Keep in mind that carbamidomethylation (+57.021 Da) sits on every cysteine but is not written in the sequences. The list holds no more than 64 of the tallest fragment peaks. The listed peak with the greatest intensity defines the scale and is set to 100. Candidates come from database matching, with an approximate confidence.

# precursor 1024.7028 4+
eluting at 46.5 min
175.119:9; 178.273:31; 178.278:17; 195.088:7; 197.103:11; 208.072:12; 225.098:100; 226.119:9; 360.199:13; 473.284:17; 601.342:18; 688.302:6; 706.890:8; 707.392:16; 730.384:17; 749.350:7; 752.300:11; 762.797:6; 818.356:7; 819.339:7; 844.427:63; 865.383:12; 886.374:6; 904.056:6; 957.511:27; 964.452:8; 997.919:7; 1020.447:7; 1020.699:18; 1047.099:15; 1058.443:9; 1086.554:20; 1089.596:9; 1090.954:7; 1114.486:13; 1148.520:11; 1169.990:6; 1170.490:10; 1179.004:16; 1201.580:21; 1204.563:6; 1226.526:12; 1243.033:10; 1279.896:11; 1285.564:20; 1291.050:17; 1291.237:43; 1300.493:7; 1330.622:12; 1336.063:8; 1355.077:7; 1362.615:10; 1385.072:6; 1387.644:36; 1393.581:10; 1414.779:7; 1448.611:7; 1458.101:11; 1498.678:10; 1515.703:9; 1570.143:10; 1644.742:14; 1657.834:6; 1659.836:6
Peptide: SHPENDEDREGEELKNN[Deamidated]GESAIEQGEDEINEQLNAR (0.80) / SHPENDEDREGEELKN[Deamidated]NGESAIEQGEDEINEQLNAR (0.15)
Protein: DNA replication licensing factor MCM2 (MCM2, P29469) | Residues: 706-741 | Species: Saccharomyces cerevisiae | Neutral mass: 4094.782 Da
Peak assignments (first sequence):
y(1): 175.119
a(2): 197.103
b(2): 225.098
y(3): 360.199
y(4): 473.284
y(5): 601.342
y(6): 730.384
y(13)-H2O^2+: 749.350
b(13)^2+: 762.797
b(14)^2+: 819.339
y(7): 844.427
y(8): 957.511
b(17)^2+: 997.919
precursor-NH3^4+: 1020.447
precursor-NH3^4+ iso1: 1020.699
b(28)^3+: 1047.099
y(9): 1086.554
b(19)^2+: 1090.954
b(21)^2+: 1169.990
b(21)^2+ iso1: 1170.490
y(10): 1201.580
b(22)^2+: 1226.526
b(23)^2+: 1291.050
y(34)^3+: 1291.237
y(11): 1330.622
b(24)^2+: 1355.077
y(12): 1387.644
y(13)-NH3: 1498.678
y(13): 1515.703
b(28)^2+: 1570.143
y(14): 1644.742

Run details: Sample from Saccharomyces cerevisiae. Sample conditions: run type: fraction series; material: purified MCM2-7 double hexamer-Sld3/Sld7 protein complex; treatment: BS3 crosslinking; dose: 5 mM BS3; extract: tryptic peptides, size exclusion enriched crosslinked peptides; fraction: SEC fraction 7. Proteolysis was carried out with trypsin. Measured on Orbitrap Fusion Lumos.